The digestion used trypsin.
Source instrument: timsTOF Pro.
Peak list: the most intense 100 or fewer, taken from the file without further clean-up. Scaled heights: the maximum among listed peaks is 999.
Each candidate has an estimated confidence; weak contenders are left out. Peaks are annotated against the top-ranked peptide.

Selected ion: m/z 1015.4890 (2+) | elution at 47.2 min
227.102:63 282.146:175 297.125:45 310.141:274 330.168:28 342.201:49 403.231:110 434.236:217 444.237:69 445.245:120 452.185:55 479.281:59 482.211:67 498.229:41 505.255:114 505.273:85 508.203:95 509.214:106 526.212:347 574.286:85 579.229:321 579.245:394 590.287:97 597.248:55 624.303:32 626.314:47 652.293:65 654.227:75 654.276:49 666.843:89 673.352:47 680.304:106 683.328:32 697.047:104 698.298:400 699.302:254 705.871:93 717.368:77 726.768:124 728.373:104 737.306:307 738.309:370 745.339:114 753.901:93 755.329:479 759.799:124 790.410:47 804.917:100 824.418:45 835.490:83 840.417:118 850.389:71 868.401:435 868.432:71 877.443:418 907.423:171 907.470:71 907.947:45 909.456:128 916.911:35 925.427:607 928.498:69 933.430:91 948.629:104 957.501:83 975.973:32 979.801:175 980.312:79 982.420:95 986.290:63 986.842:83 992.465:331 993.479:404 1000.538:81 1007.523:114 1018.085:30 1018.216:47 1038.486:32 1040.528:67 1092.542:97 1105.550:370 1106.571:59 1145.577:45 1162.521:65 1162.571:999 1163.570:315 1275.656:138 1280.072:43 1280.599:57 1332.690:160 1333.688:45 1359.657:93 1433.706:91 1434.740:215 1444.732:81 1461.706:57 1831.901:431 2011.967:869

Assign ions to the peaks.
ion	m/z
internal PE	227.102
y3	434.236
y4	505.273
b5-18	508.203
b5	526.212
b6-18	579.245
b6	597.248
y13^2	666.843
b7	698.298
b7+i	699.302
y14^2	717.368
b8-18	737.306
b8	755.329
y7	790.410
b9-18	850.389
b9	868.401
y8	877.443
b10-18	907.423
y18-17^2	907.947
b10	925.427
y9	992.465
y10	1105.550
y11	1162.571
y11+i	1163.570
y12	1275.656
y13	1332.690
y13+i	1333.688
y14	1433.706
y18	1831.901

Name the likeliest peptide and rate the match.
[Gln->pyro-Glu]-QSPETATGLGIDSGDLAWTK
Conf.: 0.99

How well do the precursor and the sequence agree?
Error -0.3 ppm vs. calculated m/z 1015.4893.

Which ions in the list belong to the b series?
b5, b6, b7, b8, b9 and b10.

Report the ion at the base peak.
The signal at m/z 1162.571 is annotated y11: the last 11 residues (GIDSGDLAWTK), charge 1+.